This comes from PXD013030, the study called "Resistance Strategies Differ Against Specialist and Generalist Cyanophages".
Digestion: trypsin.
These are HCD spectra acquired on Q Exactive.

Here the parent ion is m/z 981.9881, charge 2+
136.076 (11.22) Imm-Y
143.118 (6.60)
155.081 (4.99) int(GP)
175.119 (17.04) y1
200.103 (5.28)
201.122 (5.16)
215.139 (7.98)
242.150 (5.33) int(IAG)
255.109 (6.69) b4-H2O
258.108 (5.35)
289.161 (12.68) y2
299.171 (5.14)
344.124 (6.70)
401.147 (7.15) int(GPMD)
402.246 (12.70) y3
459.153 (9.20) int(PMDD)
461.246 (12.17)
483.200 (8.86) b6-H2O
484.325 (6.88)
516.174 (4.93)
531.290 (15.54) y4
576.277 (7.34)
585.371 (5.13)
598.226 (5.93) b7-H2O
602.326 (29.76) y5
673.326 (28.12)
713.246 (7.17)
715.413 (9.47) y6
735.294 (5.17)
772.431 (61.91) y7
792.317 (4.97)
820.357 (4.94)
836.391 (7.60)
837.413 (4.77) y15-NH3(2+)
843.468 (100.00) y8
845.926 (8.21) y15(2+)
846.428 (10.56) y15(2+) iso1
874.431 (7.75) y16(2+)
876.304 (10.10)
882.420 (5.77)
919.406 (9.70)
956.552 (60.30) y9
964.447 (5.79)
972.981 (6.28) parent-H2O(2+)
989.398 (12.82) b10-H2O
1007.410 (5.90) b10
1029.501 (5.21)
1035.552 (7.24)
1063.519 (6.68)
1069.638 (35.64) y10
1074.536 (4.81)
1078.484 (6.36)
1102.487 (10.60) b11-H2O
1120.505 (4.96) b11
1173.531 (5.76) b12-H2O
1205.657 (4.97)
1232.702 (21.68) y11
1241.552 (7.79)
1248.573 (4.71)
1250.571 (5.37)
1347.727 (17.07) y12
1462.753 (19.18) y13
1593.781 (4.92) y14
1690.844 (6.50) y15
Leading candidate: GGTGPMDDYLIAGLAEINR
Confidence: 99%
Mass error: +5.1 ppm | Explained intensity: 72% | Measured neutral mass: 1961.962 Da | Order not fixed by the main ion series: G1-T3